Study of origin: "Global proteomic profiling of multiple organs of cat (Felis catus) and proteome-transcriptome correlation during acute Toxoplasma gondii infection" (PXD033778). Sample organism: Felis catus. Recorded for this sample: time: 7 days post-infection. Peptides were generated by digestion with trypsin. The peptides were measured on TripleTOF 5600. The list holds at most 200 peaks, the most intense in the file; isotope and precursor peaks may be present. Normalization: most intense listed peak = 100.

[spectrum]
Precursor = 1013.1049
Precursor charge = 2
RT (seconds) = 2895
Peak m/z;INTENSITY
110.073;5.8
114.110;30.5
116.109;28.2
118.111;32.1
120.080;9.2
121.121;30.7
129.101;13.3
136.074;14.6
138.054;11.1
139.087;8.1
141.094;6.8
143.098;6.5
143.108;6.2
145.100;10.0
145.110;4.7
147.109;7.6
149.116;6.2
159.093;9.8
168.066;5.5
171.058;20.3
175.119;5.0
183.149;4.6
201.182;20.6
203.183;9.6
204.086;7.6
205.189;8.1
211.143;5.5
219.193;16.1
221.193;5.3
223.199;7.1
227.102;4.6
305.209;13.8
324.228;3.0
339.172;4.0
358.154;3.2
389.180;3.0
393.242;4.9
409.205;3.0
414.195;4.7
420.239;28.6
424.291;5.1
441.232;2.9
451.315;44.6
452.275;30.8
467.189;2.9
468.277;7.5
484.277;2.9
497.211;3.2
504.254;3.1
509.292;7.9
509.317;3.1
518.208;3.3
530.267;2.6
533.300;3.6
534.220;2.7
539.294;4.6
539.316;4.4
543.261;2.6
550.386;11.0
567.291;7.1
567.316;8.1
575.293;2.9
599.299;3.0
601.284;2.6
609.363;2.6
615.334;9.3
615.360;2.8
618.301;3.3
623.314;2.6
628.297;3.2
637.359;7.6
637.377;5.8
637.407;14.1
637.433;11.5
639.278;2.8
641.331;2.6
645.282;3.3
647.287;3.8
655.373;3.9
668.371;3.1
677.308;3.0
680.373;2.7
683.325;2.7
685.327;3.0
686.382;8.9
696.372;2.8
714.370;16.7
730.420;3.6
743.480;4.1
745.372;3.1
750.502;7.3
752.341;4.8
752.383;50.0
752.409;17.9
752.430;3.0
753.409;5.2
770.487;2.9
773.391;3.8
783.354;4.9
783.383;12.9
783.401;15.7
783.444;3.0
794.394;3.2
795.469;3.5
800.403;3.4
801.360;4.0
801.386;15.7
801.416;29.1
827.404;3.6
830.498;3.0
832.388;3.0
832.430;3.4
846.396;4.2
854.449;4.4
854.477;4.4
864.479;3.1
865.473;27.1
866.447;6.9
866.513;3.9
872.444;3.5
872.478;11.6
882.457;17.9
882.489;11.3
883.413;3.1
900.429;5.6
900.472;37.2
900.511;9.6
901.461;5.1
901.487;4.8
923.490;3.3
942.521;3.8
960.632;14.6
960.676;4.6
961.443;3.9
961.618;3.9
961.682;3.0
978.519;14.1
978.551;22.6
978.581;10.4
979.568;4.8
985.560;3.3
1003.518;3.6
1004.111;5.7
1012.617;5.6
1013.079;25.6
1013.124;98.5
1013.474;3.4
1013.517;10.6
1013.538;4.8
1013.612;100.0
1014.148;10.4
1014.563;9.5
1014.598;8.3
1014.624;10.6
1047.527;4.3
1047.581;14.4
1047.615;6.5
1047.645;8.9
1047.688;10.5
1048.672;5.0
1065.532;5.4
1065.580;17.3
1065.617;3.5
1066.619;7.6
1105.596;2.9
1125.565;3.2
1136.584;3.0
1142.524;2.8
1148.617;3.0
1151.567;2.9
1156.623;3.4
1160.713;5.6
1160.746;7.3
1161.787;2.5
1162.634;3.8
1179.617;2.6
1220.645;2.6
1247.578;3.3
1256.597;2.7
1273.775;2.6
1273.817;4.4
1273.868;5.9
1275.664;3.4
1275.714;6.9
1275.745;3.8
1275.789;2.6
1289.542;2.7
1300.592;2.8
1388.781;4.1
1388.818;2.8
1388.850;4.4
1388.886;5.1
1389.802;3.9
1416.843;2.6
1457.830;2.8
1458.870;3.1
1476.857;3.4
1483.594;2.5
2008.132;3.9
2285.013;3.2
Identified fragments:
451.315  y1
550.386  y2
637.407  y3
750.502  y4
960.632  y6
1047.688  y7
1160.746  y8
1273.817  y9
637.433  y9(2+)
1388.850  y10
452.275  b1
509.292  b2
637.359  b3
752.383  b4
865.473  b5
978.551  b6
1065.580  b7
1162.634  b8
1275.714  b9
1388.781  b10
1047.581  b7-18
1457.830  b11-18
424.291  a1
609.363  a3
1004.111  precursor-18(2+)
324.228  internal PLL
414.195  internal GQDI
305.209  cleaved tag
114.110  reporter
116.109  reporter
118.111  reporter
121.121  reporter
Proposed peptides:
1. (itraq8)-FGQDIISPLLSVK(itraq8) (90%)
Mods: an iTRAQ 8-plex tag on the N-terminus and an iTRAQ 8-plex tag on K13; Monoisotopic mass: 2024.2131 Da; Precursor error: -8.8 ppm; Intensity explained: 28%; Bonds covered: 12 of 12; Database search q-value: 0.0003; From protein: Sec1 family domain containing 1 (SCFD1, A0ABI7YZY4); Organism: Felis catus